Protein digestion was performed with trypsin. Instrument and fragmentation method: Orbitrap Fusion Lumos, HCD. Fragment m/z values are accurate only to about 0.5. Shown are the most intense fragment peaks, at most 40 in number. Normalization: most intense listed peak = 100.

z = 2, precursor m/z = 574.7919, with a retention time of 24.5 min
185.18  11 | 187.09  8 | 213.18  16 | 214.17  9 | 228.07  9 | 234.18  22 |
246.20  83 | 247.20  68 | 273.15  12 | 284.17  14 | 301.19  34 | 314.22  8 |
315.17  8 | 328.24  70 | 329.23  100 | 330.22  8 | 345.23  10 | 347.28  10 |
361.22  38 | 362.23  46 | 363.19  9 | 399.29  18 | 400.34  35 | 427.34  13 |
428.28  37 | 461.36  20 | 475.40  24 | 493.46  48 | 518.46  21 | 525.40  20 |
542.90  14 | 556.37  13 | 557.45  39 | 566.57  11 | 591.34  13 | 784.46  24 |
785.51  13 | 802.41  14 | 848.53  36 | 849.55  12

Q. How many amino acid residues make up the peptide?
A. The peptide has 10 residues.

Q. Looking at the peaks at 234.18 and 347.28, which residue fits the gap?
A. Delta = 113.10; match: leucine or isoleucine (L/I) (residue mass 113.08).

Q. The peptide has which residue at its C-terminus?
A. Lysine [K].

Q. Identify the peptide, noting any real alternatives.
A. YHGM[Oxidation]SPIISK
Conf.: 0.99

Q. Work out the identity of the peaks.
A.
234.18 → y2
347.28 → y3
557.45 → y5
848.53 → y8
493.46 → y9^2
301.19 → b2
345.23 → b6^2
802.41 → b7
329.23 → y3-H2O
784.46 → b7-H2O
273.15 → a2
785.51 → b7-H2O 13C
849.55 → y8 13C

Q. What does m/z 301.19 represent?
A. Peak m/z 301.19 -> b2: the first 2 residues (YH), charge 1+.

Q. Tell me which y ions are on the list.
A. y2, y3, y5, y8 and y9.

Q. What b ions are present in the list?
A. b2, b6 and b7.

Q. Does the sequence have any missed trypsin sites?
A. No site was missed.